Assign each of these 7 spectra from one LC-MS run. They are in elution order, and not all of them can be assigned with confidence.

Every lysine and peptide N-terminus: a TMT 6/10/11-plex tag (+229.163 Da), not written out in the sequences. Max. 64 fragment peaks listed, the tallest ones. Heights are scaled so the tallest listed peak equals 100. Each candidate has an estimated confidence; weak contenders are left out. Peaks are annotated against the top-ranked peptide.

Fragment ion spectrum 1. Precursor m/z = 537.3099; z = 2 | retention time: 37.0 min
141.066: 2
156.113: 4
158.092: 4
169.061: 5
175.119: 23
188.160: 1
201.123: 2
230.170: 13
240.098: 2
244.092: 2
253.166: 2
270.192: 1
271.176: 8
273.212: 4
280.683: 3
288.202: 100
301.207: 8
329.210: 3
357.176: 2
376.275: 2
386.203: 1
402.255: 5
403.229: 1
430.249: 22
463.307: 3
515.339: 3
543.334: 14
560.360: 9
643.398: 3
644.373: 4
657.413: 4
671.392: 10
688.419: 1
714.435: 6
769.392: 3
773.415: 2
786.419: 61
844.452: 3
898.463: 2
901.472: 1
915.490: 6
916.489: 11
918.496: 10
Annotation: 175.119 (y1), 288.202 (y2), 403.229 (y3), 644.373 (y5), 773.415 (y6), 301.207 (b1), 430.249 (b2), 543.334 (b3), 671.392 (b4), 786.419 (b5), 158.092 (y1-NH3), 270.192 (y2-H2O), 271.176 (y2-NH3), 386.203 (y3-NH3), 769.392 (b5-NH3), 273.212 (a1), 402.255 (a2), 515.339 (a3), 643.398 (a4), 244.092 (QD internal), 357.176 (LQD internal), 230.170 (whole tag)
Match: AELQDIR
Confidence: 99%
Runners-up: none found
Protein: Short stop, isoform H (shot, A1Z9J3)
Observed mass: 1072.605 Da
Order not fixed by the main ion series: none

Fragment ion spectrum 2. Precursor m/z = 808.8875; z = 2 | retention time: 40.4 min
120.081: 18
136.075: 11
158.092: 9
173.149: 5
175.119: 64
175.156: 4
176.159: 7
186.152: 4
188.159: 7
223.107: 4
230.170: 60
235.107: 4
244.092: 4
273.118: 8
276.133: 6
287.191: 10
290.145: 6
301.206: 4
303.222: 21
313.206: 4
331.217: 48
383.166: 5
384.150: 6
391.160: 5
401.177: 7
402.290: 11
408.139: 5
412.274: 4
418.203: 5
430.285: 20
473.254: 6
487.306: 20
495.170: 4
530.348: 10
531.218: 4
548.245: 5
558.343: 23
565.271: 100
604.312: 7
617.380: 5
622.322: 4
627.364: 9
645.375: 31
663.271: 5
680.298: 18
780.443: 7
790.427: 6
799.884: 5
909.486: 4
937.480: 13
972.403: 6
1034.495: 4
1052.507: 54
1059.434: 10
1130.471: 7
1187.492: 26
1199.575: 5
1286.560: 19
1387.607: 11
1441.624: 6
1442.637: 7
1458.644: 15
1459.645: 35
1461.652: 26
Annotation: 175.119 (y1), 290.145 (y2), 418.203 (y3), 565.271 (y4), 680.298 (y5), 972.403 (y7), 1059.434 (y8), 1130.471 (y9), 1187.492 (y10), 1286.560 (y11), 331.217 (b1), 430.285 (b2), 487.306 (b3), 558.343 (b4), 645.375 (b5), 937.480 (b7), 1052.507 (b8), 1199.575 (b9), 158.092 (y1-NH3), 273.118 (y2-NH3), 401.177 (y3-NH3), 548.245 (y4-NH3), 663.271 (y5-NH3), 412.274 (b2-H2O), 627.364 (b5-H2O), 790.427 (b6-H2O), 1034.495 (b8-H2O), 303.222 (a1), 402.290 (a2), 530.348 (a4), 617.380 (a5), 909.486 (a7), 799.884 (parent-H2O(2+)), 244.092 (QD internal), 276.133 (FQ internal), 391.160 (DFQ internal), 408.139 (YED internal), 495.170 (SYED internal), 120.081 (F immonium), 136.075 (Y immonium), 230.170 (whole tag)
Match: TVGASYEDFQDR
Confidence: 99%
Runners-up: none found
Protein: SD08128p (Pcif1, Q960B9)
Observed mass: 1615.760 Da
Order not fixed by the main ion series: Y6-E7

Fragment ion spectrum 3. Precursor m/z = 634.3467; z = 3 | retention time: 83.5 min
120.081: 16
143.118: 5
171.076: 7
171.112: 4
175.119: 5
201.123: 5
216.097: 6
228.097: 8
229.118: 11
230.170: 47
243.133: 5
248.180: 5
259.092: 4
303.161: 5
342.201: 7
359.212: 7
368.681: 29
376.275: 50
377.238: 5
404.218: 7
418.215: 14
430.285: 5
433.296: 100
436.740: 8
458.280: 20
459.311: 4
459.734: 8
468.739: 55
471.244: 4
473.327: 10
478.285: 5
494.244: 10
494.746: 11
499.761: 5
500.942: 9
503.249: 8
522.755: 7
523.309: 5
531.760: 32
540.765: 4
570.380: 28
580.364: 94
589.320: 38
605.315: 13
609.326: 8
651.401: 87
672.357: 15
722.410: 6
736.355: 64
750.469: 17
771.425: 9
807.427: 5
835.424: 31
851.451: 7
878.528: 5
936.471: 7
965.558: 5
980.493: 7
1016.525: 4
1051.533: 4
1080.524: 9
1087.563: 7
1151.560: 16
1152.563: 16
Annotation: 376.275 (y1), 433.296 (y2), 580.364 (y3), 651.401 (y4), 750.469 (y5), 878.528 (y7), 965.558 (y8), 359.212 (b1), 458.280 (b2), 605.315 (b3), 736.355 (b4), 835.424 (b5), 936.471 (b6), 1080.524 (b8), 1151.560 (b9), 672.357 (b4-CH4SO), 771.425 (b5-CH4SO), 1016.525 (b8-CH4SO), 1087.563 (b9-CH4SO), 430.285 (a2), 807.427 (a5), 143.118 (AV-CO internal), 171.112 (AV internal), 201.123 (VT internal), 216.097 (SGA internal), 120.081 (F immonium), 230.170 (whole tag), 1152.563 (b9+i)
Match: EVM[+15.9949]MVTSGAVAFGK
Confidence: 65%
Runners-up: EVMM[+15.9949]VTSGAVAFGK (prob. 35%)
Protein: Delta-1-pyrroline-5-carboxylate synthase (P5CS, Q9VNW6)
Observed mass: 1900.018 Da

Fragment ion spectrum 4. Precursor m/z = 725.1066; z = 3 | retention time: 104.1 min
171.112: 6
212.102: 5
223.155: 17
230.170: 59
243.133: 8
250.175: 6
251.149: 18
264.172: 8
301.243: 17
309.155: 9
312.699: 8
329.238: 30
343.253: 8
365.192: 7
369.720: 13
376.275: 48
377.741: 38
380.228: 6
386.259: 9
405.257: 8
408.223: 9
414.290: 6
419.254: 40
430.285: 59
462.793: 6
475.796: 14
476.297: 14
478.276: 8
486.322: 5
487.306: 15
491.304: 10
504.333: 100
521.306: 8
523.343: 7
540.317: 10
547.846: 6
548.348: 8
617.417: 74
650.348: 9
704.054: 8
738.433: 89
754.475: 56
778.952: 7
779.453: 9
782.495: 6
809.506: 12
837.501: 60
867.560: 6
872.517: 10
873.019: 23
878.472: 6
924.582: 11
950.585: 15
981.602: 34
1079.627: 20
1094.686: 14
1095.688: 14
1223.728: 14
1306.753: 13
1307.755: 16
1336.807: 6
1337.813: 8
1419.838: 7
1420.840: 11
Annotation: 376.275 (y1), 504.333 (y2), 617.417 (y3), 754.475 (y4), 377.741 (y4(2+)), 867.560 (y5), 924.582 (y6), 462.793 (y6(2+)), 981.602 (y7), 491.304 (y7(2+)), 1094.686 (y8), 547.846 (y8(2+)), 1223.728 (y9), 1336.807 (y10), 872.517 (y14(2+)), 329.238 (b1), 430.285 (b2), 738.433 (b5), 837.501 (b6), 950.585 (b7), 1079.627 (b8), 1306.753 (b11), 1419.838 (b12), 778.952 (b13(2+)), 486.322 (y2-H2O), 487.306 (y2-NH3), 301.243 (a1), 809.506 (a6), 171.112 (LG internal), 212.102 (PN internal), 223.155 (IH-CO internal), 243.133 (IE internal), 251.149 (IH internal), 309.155 (PPN internal), 365.192 (GGIH internal), 408.223 (PPNV internal), 521.306 (PPNVI internal), 650.348 (PPNVIE internal), 230.170 (whole tag), 548.348 (y8(2+)+i), 779.453 (b13(2+)+i), 1095.688 (y8+i), 1307.755 (b11+i), 1337.813 (y10+i), 1420.840 (b12+i)
Match: VTPPNVIELGGIHIQK
Confidence: 99%
Runners-up: none found
Observed mass: 2172.298 Da
Order not fixed by the main ion series: P3-N5

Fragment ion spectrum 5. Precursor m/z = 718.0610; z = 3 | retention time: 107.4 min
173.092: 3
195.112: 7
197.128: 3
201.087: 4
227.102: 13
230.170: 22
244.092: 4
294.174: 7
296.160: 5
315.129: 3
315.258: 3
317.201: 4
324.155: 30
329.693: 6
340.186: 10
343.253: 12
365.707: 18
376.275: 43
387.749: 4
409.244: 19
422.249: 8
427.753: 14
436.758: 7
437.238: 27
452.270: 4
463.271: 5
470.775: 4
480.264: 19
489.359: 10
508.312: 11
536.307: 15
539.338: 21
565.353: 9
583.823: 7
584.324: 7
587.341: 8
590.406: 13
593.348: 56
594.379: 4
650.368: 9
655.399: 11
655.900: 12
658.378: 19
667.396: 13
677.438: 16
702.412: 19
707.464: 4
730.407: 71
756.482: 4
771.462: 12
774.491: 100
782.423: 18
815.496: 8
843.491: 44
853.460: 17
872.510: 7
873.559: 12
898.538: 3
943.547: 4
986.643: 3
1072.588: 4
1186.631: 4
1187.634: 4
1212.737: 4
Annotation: 376.275 (y1), 539.338 (y2), 667.396 (y3), 782.423 (y4), 853.460 (y5), 343.253 (b1), 587.341 (b3), 658.378 (b4), 771.462 (b5), 872.510 (b6), 943.547 (b7), 1072.588 (b8), 1186.631 (b9), 650.368 (y3-NH3), 594.379 (b4-CH4SO), 707.464 (b5-CH4SO), 315.258 (a1), 315.129 (AEN internal), 230.170 (whole tag), 1187.634 (b9+i)
Match: LPM[+15.9949]ALTAENLADQYK
Confidence: 99%
Runners-up: none found
Protein: HL08109p (Acaa, Q9VL70)
Observed mass: 2151.161 Da
Order not fixed by the main ion series: P2-M3
Probably mixed in: SYLHLPPEIVPSTLK/3 at m/z 718.10, with 480.264 (b2), 489.359 (y2), 590.406 (y3), 593.348 (b3), 677.438 (y4), 730.407 (b4), 774.491 (y5), 843.491 (b5), 873.559 (y6), 986.643 (y7), 1212.737 (y9)

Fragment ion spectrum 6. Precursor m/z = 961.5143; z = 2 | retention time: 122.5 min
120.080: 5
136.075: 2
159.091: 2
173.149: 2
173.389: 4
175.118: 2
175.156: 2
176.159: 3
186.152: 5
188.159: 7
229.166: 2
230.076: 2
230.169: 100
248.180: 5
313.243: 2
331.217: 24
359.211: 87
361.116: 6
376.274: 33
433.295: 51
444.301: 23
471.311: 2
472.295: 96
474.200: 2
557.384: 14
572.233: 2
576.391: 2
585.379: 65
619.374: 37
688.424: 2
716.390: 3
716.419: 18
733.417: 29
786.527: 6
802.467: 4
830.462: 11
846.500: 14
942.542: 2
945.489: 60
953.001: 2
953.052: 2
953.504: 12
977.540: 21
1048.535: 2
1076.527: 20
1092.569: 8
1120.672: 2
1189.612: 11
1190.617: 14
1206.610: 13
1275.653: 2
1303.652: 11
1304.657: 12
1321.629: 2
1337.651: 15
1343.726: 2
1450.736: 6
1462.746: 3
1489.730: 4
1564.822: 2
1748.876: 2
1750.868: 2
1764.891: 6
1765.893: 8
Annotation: 376.274 (y1), 433.295 (y2), 619.374 (y3), 733.417 (y4), 846.500 (y5), 977.540 (y6), 1092.569 (y7), 1206.610 (y8), 1337.651 (y9), 1450.736 (y10), 359.211 (b1), 472.295 (b2), 585.379 (b3), 716.419 (b4), 830.462 (b5), 945.489 (b6), 1076.527 (b7), 1189.612 (b8), 1303.652 (b9), 1489.730 (b10), 716.390 (y4-NH3), 331.217 (a1), 444.301 (a2), 557.384 (a3), 688.424 (a4), 802.467 (a5), 1048.535 (a7), 1275.653 (a9), 953.001 (parent-NH3(2+)), 230.076 (ND internal), 361.116 (MND internal), 474.200 (IMND internal), 159.091 (W immonium), 230.169 (whole tag), 1190.617 (b8+i), 1304.657 (b9+i)
Match: ELIMNDMLNWGK
Confidence: 99%
Runners-up: none found
Observed mass: 1921.014 Da
Order not fixed by the main ion series: none

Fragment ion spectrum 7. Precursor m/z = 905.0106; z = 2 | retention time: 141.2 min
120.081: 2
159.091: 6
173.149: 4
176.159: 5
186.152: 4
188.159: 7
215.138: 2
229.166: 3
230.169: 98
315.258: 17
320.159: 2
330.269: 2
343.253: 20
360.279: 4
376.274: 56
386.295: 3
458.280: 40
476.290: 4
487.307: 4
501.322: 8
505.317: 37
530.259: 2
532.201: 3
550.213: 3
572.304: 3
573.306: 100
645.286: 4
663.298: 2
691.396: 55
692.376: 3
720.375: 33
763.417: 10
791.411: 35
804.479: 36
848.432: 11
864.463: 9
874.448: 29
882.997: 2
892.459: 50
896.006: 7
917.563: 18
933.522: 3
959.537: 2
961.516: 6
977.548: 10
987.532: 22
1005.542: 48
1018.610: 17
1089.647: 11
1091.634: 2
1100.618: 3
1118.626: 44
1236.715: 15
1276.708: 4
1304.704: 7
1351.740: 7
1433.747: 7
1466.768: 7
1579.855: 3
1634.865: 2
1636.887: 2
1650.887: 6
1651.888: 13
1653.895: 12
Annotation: 376.274 (y1), 505.317 (y2), 691.396 (y3), 804.479 (y4), 917.563 (y5), 1018.610 (y6), 1089.647 (y7), 1236.715 (y8), 1351.740 (y9), 1466.768 (y10), 343.253 (b1), 458.280 (b2), 573.306 (b3), 720.375 (b4), 791.411 (b5), 892.459 (b6), 1005.542 (b7), 1118.626 (b8), 1304.704 (b9), 1433.747 (b10), 487.307 (y2-H2O), 874.448 (b6-H2O), 987.532 (b7-H2O), 1100.618 (b8-H2O), 315.258 (a1), 692.376 (a4), 763.417 (a5), 864.463 (a6), 977.548 (a7), 1276.708 (a9), 896.006 (parent-H2O(2+)), 215.138 (TL internal), 320.159 (FAT internal), 120.081 (F immonium), 159.091 (W immonium), 230.169 (whole tag)
Match: LDDFATLLWEK
Confidence: 99%
Runners-up: none found
Protein: Atlastin (atl, Q9VC57)
Observed mass: 1808.007 Da
Order not fixed by the main ion series: none

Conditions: Organism of origin: Drosophila melanogaster. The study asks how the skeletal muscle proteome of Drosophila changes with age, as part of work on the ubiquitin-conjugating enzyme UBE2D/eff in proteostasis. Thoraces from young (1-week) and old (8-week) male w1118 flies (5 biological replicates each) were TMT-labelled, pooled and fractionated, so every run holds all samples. Sample conditions: run type: fraction series; strain: w1118; material: thorax (skeletal muscle), male; mixed conditions: age 1 week and 8 weeks; fraction: 4. The protein sample was treated with trypsin for digestion. Note that the data were acquired on Orbitrap Fusion with HCD fragmentation.